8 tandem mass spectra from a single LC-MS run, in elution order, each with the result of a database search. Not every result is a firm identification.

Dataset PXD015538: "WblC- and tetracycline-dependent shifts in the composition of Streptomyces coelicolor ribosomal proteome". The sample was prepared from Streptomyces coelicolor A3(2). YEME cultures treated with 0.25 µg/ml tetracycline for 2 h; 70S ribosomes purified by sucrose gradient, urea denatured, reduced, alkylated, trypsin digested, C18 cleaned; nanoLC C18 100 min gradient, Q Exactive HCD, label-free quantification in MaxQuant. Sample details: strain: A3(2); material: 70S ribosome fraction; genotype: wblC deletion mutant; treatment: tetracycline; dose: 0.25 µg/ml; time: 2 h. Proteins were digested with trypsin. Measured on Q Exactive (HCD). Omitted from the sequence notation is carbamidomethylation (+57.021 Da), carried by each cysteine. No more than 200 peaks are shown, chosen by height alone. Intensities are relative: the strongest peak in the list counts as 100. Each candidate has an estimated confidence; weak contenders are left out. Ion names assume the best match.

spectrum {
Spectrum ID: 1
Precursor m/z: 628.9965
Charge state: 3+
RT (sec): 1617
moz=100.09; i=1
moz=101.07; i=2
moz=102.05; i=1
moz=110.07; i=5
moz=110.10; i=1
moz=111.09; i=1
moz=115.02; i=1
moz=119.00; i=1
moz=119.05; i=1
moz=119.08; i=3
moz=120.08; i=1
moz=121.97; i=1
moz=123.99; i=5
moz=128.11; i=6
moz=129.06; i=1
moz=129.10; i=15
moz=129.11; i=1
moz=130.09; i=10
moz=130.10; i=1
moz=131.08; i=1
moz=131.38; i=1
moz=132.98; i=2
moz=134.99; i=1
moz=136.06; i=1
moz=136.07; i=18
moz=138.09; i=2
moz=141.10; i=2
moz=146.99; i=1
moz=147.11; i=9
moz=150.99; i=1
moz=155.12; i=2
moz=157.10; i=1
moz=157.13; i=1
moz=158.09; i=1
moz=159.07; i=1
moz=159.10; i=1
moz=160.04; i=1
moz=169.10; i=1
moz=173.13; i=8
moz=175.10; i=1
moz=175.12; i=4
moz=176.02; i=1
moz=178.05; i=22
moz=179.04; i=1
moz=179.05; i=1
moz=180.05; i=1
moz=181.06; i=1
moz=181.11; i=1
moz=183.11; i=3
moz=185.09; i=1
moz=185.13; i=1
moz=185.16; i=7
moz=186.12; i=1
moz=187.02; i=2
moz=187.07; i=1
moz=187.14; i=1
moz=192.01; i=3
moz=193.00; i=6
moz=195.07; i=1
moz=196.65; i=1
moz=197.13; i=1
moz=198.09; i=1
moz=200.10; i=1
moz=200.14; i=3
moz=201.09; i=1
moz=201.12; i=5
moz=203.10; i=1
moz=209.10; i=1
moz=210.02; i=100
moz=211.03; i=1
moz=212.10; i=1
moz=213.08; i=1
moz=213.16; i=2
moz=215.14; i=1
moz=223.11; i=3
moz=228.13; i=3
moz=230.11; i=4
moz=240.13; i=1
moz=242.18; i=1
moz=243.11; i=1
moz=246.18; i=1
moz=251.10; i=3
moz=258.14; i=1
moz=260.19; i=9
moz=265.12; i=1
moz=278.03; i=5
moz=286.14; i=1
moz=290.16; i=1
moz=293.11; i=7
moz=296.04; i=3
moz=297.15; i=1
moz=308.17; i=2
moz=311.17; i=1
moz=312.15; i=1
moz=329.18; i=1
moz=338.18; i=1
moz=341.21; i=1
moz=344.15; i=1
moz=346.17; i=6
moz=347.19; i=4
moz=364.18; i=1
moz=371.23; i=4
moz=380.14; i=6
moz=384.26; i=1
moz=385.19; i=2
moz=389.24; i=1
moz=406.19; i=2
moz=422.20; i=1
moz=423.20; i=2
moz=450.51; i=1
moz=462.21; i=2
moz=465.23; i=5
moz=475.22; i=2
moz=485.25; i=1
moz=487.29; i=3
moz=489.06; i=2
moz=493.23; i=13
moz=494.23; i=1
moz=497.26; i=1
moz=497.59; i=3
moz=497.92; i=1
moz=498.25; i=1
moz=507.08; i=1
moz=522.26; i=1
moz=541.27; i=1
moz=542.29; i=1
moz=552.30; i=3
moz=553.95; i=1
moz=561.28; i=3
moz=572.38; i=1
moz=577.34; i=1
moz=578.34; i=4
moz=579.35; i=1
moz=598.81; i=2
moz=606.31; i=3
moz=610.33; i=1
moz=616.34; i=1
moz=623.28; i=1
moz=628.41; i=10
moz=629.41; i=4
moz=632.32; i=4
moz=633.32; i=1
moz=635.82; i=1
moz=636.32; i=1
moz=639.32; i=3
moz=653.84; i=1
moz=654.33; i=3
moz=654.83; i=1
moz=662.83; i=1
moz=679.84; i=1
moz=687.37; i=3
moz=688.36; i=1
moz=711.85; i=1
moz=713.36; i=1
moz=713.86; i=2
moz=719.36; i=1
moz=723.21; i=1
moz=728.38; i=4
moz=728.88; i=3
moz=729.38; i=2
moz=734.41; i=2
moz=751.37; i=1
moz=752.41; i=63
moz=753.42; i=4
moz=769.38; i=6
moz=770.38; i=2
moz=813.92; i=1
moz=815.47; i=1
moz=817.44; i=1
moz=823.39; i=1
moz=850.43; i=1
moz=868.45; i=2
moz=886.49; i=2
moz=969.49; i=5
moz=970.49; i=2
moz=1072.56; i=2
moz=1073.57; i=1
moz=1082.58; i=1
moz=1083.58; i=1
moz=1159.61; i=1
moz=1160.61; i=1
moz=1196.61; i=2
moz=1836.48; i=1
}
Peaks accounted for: 175.12: y1+ +R, 487.29: y4+ +LAQ, 616.34: y5+ +E, 687.37: y6+ +A, 815.47: y7+ +K, 886.49: y8+ +A, 1072.56: y10+ +GE, 1159.61: y11+ +S, 679.84: y13++ +AQ, 728.38: y14++ +P, 213.16: b2+ +VL, 158.09: y1-NH3+, 635.82: y12-NH3++, 719.36: y14-H2O++, 185.16: a2+, 101.07: imm. Q, 102.05: imm. E, 129.11: imm. R, 636.32: y12-NH3++ iso1, 1073.57: y10+ iso1, 1160.61: y11+ iso1
Interpretation: VLTDPAQSGEAKAELAQR at M+1
Est. probability: 80%
Runners-up: something else (confidence 20%)

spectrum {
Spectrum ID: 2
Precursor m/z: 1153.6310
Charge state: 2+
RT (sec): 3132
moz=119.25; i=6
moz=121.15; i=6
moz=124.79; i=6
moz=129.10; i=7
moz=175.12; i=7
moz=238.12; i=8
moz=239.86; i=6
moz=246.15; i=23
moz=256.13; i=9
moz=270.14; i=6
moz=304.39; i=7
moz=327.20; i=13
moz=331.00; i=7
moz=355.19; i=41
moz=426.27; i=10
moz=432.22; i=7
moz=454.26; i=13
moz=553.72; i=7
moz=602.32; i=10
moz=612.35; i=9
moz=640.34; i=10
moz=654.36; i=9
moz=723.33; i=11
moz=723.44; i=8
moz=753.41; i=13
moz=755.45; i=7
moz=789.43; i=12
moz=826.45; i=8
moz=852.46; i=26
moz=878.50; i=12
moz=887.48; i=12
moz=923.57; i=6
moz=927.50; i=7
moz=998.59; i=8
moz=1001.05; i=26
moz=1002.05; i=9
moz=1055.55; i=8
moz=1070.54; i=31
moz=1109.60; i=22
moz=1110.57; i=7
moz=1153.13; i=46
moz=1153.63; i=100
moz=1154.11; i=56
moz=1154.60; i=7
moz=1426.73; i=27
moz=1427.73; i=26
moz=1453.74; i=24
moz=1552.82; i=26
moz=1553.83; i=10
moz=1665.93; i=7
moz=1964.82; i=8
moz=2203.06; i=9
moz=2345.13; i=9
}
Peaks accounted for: 175.12: y1+ +R, 246.15: y2+ +A, 432.22: y4+ +GE, 602.32: y6+ +AV, 852.46: y8+ +HI, 1109.60: y10+ +KE, 1453.74: y13+ +DTK, 1552.82: y14+ +V, 1665.93: y15+ +I, 355.19: b4+, 454.26: b5+ +V, 640.34: b6+ +W, 753.41: b7+ +I, 654.36: b12-NH3++, 327.20: a4+, 426.27: a5+, 612.35: a6+, 1153.13: parent++, 238.12: int(PSA-H2O), 256.13: int(PSA), 1153.63: parent++ iso1, 1553.83: y14+ iso1
Interpretation: VPSAVWIVDTKKEHIAVGEAR at M+1
Est. probability: 99%
Modified residues: none; Share of listed intensity explained: 54%; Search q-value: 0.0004; Organism: Streptomyces coelicolor

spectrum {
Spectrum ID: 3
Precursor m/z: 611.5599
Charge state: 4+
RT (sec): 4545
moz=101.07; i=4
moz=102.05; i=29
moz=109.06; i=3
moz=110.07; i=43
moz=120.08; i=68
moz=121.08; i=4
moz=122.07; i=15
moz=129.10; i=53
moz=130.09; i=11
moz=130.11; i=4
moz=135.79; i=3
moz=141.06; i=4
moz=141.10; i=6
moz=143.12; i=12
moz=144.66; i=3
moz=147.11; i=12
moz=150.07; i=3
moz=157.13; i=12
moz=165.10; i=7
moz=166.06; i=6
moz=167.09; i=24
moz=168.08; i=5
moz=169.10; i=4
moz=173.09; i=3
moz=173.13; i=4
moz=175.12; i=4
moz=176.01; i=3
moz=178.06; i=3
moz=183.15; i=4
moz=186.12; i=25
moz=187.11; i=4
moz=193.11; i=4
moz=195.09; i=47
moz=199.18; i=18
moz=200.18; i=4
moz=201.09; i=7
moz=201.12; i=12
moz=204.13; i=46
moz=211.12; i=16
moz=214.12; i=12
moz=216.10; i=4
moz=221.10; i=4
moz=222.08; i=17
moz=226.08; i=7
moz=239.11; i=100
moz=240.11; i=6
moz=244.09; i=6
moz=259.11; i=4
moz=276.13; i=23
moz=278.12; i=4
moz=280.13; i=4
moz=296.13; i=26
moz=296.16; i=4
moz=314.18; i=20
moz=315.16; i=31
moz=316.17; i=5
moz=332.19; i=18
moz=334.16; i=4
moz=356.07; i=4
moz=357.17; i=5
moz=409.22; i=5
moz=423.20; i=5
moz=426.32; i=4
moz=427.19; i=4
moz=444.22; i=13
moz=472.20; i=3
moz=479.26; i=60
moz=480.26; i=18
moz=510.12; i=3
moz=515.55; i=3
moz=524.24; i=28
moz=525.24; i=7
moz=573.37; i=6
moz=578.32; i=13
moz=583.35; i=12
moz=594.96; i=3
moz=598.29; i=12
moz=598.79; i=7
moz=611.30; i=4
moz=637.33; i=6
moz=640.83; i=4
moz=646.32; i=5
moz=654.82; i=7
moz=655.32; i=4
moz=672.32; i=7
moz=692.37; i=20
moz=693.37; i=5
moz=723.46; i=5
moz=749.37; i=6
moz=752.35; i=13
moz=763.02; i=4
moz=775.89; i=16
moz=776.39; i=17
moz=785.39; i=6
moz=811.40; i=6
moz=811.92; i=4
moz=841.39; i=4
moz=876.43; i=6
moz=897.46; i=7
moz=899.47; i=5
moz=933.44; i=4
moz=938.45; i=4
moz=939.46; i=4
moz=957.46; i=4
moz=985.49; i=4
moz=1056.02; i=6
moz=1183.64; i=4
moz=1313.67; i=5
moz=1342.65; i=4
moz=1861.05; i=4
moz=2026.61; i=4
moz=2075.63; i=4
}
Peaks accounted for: 147.11: y1+ +K, 204.13: y2+ +G, 332.19: y3+ +Q, 479.26: y4+ +F, 578.32: y5+ +V, 692.37: y6+ +N, 239.11: b2+ +TH, 296.13: b3+ +G, 409.22: b4+ +L, 524.24: b5+ +D, 637.33: b6+ +L, 752.35: b7+ +D, 598.29: b11++, 654.82: b12++ +L, 775.89: b14++ +IE, 811.40: b15++ +A, 1056.02: b19++, 129.10: y1-H2O+, 130.09: y1-NH3+, 186.12: y2-H2O+, 187.11: y2-NH3+, 314.18: y3-H2O+, 315.16: y3-NH3+, 221.10: b2-H2O+, 278.12: b3-H2O+, 646.32: b12-NH3++, 211.12: a2+, 167.09: int(HG-CO), 173.09: int(EA-CO), 195.09: int(HG), 201.09: int(EA), 214.12: int(NV), 216.10: int(EN-CO), 226.08: int(EN-H2O), 244.09: int(EN), 276.13: int(FQ), 423.20: int(HGLD), 444.22: int(TDAR), 101.07: imm. Q, 102.05: imm. E, 110.07: imm. H, 120.08: imm. F, 121.08: imm. F iso1, 130.11: y1-H2O+ iso1, 240.11: b2+ iso1, 316.17: y3-NH3+ iso1, 480.26: y4+ iso1, 525.24: b5+ iso1, 598.79: b11++ iso1, 655.32: b12++ iso1, 693.37: y6+ iso1, 776.39: b14++ iso1
Interpretation: THGLDLDTDARLIEAENVFQGK at M+1
Est. probability: 99%
Modified residues: none; Share of listed intensity explained: 74%; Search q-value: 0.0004; Organism: Streptomyces coelicolor

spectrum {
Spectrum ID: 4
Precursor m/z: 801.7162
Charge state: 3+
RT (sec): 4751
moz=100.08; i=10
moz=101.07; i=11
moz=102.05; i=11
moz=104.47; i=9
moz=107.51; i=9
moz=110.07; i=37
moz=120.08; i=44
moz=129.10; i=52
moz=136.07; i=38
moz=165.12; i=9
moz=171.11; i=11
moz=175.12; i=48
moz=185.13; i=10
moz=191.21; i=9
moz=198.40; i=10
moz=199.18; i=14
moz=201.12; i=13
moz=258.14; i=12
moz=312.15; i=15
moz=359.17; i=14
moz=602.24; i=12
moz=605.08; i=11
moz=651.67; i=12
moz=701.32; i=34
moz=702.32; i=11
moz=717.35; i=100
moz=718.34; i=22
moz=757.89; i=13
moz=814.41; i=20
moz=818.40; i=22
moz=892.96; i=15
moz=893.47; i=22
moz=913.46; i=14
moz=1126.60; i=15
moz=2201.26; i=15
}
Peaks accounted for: 175.12: y1+ +R, 717.35: y5+, 359.17: y5++, 818.40: y6+ +T, 602.24: b5+, 701.32: b6+ +V, 814.41: b7+ +I, 913.46: b8+ +V, 101.07: imm. Q, 102.05: imm. E, 110.07: imm. H, 136.07: imm. Y, 702.32: b6+ iso1, 718.34: y5+ iso1
Interpretation: TEYAHVIVDEAQDLTPMQWR at M+1
Est. probability: 90%
Modified residues: none; Share of listed intensity explained: 55%; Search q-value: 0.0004; Organism: Streptomyces coelicolor

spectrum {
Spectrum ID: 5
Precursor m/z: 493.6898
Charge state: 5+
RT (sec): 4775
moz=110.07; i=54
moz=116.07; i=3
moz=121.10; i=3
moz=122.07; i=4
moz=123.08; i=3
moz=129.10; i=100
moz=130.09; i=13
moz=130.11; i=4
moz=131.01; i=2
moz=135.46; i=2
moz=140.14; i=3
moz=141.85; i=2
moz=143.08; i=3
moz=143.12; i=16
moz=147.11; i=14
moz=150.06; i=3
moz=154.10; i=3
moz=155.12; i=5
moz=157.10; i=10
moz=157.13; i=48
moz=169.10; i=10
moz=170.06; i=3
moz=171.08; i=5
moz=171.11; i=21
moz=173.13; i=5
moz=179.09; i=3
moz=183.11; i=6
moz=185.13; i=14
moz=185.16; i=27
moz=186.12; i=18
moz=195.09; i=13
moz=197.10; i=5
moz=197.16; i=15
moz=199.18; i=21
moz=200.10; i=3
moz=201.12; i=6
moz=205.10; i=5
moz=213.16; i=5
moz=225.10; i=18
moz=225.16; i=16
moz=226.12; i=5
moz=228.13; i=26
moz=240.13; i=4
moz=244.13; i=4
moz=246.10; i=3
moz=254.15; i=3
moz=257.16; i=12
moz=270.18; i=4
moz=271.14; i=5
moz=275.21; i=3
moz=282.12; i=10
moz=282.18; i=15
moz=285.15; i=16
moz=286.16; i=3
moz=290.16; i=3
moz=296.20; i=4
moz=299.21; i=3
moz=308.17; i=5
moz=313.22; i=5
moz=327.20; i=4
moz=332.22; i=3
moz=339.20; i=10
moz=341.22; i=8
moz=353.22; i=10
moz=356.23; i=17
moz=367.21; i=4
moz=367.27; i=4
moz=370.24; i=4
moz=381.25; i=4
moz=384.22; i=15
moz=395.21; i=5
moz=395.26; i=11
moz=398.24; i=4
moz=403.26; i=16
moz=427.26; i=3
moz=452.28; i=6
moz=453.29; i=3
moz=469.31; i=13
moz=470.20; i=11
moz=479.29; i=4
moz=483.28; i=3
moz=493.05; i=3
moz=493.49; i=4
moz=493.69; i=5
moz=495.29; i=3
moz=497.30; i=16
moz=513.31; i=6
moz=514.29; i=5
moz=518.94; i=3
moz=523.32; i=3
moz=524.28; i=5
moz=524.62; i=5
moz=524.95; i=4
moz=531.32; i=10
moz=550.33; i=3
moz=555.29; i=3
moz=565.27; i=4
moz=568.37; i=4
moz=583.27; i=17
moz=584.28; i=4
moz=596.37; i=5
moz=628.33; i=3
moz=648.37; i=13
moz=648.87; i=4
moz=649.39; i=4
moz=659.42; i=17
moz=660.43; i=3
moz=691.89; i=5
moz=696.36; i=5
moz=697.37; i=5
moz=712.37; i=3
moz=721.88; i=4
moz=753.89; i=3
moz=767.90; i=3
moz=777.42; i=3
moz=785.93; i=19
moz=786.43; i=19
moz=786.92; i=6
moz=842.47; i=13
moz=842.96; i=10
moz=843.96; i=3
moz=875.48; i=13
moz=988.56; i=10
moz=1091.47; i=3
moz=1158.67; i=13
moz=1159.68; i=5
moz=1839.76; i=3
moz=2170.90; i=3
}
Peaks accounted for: 147.11: y1+ +K, 275.21: y2+ +K, 332.22: y3+ +G, 403.26: y4+ +A, 531.32: y5+ +Q, 659.42: y6+ +K, 875.48: y8+ +TD, 988.56: y9+ +L, 1158.67: y11+ +GL, 648.37: y12++ +H, 691.89: y13++ +S, 785.93: y15++ +ST, 524.28: y15+++, 842.47: y16++ +I, 213.16: b2+ +VL, 270.18: b3+ +G, 327.20: b4+ +G, 497.30: b6+ +LG, 596.37: b7+ +V, 129.10: y1-H2O+, 130.09: y1-NH3+, 514.29: y5-NH3+, 777.42: y15-NH3++, 479.29: b6-H2O+, 649.39: b8-H2O+, 185.16: a2+, 299.21: a4+, 469.31: a6+, 568.37: a7+, 228.13: int(LGG), 257.16: int(AGK), 282.12: int(SHG), 285.15: int(GGLG), 308.17: int(HGL), 341.22: int(LGGL), 110.07: imm. H, 130.11: y1-H2O+ iso1, 286.16: int(GGLG) iso1, 524.62: y15+++ iso1, 524.95: y15+++ iso2, 648.87: y12++ iso1, 660.43: y6+ iso1, 786.43: y15++ iso1, 786.92: y15++ iso2, 842.96: y16++ iso1, 1159.68: y11+ iso1
Interpretation: VLGGLGVAIISTSHGLLTDKQAGKK at M+1
Est. probability: 99%
Modified residues: none; Share of listed intensity explained: 50%; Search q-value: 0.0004; Organism: Streptomyces coelicolor

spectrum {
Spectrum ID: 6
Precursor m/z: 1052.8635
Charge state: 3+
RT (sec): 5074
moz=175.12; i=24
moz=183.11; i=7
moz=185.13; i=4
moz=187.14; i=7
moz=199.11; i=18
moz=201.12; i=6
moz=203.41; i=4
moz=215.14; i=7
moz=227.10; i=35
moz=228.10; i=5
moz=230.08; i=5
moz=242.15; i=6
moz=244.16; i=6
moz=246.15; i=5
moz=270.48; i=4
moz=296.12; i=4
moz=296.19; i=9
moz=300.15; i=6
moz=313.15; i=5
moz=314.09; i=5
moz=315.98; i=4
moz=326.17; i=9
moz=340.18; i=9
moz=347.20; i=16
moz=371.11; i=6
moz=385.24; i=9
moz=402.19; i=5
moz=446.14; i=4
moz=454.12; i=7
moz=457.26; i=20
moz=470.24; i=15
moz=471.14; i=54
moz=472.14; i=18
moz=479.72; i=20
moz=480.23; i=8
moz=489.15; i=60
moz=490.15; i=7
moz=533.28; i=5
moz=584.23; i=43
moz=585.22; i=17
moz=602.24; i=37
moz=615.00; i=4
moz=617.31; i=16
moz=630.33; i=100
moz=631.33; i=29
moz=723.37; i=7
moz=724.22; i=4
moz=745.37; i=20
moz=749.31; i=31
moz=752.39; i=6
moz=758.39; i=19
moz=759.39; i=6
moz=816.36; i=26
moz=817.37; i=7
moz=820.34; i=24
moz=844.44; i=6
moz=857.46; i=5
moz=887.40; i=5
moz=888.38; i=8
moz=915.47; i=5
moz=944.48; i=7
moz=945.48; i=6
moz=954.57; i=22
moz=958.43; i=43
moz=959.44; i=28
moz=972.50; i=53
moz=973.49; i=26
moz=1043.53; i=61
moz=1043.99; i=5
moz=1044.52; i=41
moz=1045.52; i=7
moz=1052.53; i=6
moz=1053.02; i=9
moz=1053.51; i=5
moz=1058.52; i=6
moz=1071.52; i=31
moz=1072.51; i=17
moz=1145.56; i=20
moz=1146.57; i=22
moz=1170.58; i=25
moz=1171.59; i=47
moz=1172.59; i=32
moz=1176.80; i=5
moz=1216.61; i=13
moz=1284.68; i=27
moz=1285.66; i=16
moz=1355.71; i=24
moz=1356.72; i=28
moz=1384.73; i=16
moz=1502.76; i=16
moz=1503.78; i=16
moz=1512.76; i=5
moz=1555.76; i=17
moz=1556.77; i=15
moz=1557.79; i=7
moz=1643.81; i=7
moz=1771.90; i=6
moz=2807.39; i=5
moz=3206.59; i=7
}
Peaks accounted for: 175.12: y1+ +R, 246.15: y2+ +A, 347.20: y3+ +T, 533.28: y4+ +W, 630.33: y5+ +P, 758.39: y6+ +Q, 857.46: y7+ +V, 944.48: y8+ +S, 1058.52: y9+ +N, 1145.56: y10+ +S, 1216.61: y11+ +A, 1555.76: y14+ +PEL, 816.36: b7+, 887.40: b8+ +A, 958.43: b9+ +A, 479.72: b9++, 1071.52: b10+ +I, 1170.58: b11+ +V, 1384.73: b13+ +TL, 1512.76: b14+ +Q, 1043.53: a10+, 1356.72: a13+, 300.15: int(LDA), 313.15: int(QSP), 340.18: int(PEL), 385.24: int(AIVT), 631.33: y5+ iso1, 759.39: y6+ iso1, 817.37: b7+ iso1, 959.44: b9+ iso1, 1146.57: y10+ iso1, 1171.59: b11+ iso1, 1172.59: b11+ iso2, 1556.77: y14+ iso1
Interpretation: RDMGQLDAAIVTLQSPELASNSVQPWTAR at M+2
Est. probability: 95%
Modified residues: none; Share of listed intensity explained: 44%; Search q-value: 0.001; Organism: Streptomyces coelicolor

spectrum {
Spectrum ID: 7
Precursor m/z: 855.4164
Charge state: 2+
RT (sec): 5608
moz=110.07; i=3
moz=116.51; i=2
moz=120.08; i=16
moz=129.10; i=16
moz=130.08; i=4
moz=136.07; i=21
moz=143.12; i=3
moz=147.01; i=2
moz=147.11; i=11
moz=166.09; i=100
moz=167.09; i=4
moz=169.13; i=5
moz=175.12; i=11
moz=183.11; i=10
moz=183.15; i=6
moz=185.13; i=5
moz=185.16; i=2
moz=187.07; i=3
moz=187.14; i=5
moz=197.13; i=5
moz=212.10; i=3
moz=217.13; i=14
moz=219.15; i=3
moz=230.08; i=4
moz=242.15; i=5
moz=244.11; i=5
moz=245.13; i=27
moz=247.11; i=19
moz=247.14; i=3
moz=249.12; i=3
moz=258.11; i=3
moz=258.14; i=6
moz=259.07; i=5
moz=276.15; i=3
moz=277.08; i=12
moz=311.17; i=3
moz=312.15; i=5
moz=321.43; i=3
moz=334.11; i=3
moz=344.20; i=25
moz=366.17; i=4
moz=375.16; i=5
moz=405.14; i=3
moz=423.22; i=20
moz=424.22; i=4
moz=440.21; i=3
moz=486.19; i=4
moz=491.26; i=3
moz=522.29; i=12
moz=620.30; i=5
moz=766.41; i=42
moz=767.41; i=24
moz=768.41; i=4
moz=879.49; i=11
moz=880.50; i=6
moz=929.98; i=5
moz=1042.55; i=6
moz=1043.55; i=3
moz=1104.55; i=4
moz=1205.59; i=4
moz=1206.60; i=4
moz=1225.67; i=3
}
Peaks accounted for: 147.11: y1+ +K, 276.15: y2+ +E, 423.22: y3+ +F, 522.29: y4+ +V, 766.41: y6+ +PF, 879.49: y7+ +L, 1042.55: y8+ +Y, 247.11: b2+ +VM[+15.9949], 129.10: y1-H2O+, 130.08: y1-NH3+, 258.14: y2-H2O+, 183.11: b2-CH4SO+, 312.15: b3-CH4SO+, 440.21: b5-CH4SO+, 486.19: b5-H2O+, 258.11: int(EGA), 334.11: int(M[+15.9949]EG), 344.20: int(PFV), 405.14: int(M[+15.9949]EGA), 491.26: int(PFVF), 620.30: int(PFVFE), 120.08: imm. F, 136.07: imm. Y, 424.22: y3+ iso1, 767.41: y6+ iso1, 880.50: y7+ iso1, 1043.55: y8+ iso1
Interpretation: VM[+15.9949]EGAYYLPFVFEK at M+1
Est. probability: 99%
Modified residues: oxidation on M2; Share of listed intensity explained: 51%; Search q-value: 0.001; Organism: Streptomyces coelicolor

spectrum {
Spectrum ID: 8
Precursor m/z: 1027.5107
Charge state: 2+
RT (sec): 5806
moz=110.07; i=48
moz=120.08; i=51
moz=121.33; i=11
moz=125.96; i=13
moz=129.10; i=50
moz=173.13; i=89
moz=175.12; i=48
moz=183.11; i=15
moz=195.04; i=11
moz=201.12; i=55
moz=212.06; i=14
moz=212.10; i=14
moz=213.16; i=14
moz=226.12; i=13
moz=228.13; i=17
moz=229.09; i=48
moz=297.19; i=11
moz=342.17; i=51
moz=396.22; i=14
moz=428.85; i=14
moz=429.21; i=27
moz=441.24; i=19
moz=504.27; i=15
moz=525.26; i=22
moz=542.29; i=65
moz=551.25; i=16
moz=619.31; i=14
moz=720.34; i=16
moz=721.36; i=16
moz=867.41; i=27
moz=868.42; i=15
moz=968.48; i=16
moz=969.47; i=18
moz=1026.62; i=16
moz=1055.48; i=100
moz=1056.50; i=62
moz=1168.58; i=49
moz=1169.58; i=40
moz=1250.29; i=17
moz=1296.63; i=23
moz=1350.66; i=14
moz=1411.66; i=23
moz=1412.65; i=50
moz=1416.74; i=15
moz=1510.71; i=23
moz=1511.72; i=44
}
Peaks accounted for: 175.12: y1+ +R, 504.27: y4+ +EVT, 619.31: y5+ +D, 720.34: y6+ +T, 867.41: y7+ +F, 968.48: y8+ +T, 1055.48: y9+ +S, 1168.58: y10+ +L, 1296.63: y11+ +Q, 1411.66: y12+ +D, 1510.71: y13+ +V, 201.12: b2+ +TV, 429.21: b4+ +NN, 542.29: b5+ +L, 183.11: b2-H2O+, 525.26: b5-NH3+, 173.13: a2+, 213.16: int(LV), 228.13: int(NL), 229.09: int(NN), 342.17: int(NNL), 441.24: int(VNNL), 120.08: imm. F, 868.42: y7+ iso1, 1169.58: y10+ iso1, 1412.65: y12+ iso1, 1511.72: y13+ iso1
Interpretation: TVNNLVDQLSTFTDEVTR at M+2
Est. probability: 98%
Modified residues: none; Share of listed intensity explained: 72%; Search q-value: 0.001; Organism: Streptomyces coelicolor